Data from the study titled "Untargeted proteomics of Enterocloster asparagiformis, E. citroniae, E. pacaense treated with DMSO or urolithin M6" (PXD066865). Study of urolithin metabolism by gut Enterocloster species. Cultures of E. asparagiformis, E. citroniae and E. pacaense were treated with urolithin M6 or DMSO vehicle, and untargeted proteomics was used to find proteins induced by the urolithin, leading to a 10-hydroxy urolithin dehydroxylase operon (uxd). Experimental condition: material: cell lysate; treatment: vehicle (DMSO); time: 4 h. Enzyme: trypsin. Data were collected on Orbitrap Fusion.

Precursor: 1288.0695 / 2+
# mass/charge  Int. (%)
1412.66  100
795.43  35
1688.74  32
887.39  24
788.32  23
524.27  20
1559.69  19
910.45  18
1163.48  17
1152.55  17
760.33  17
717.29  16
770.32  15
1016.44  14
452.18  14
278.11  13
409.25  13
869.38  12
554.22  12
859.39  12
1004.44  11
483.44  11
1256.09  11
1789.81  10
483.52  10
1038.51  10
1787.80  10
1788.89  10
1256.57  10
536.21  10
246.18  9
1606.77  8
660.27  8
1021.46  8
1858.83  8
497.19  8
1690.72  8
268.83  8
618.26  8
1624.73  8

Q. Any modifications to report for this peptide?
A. Yes. Modification entry: oxidation on M10.

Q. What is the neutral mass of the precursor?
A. Result 2574.124 Da; calc: (m/z − 1.00728) × 2.

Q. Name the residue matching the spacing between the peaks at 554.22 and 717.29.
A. Gap: 163.07 | Match: tyrosine (Y) | Residue mass: 163.06

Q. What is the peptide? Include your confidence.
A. GYGFEYAVEM(+15.99)PYNQDGTIDYVK (almost certain)

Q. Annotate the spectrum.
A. 246.18 [y2] | 278.11 [b3] | 409.25 [y3] | 524.27 [y4] | 536.21 [b5-H2O] | 554.22 [b5] | 618.26 [PYNQD internal] | 717.29 [b6] | 760.33 [a7] | 770.32 [b7-H2O] | 788.32 [b7] | 795.43 [y7] | 869.38 [b8-H2O] | 887.39 [b8] | 910.45 [y8] | 1016.44 [b9] | 1038.51 [y9] | 1152.55 [y10] | 1163.48 [b10] | 1412.66 [y12] | 1559.69 [y13] | 1688.74 [y14] | 1787.80 [y15] | 1858.83 [y16]

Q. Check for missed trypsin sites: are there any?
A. None.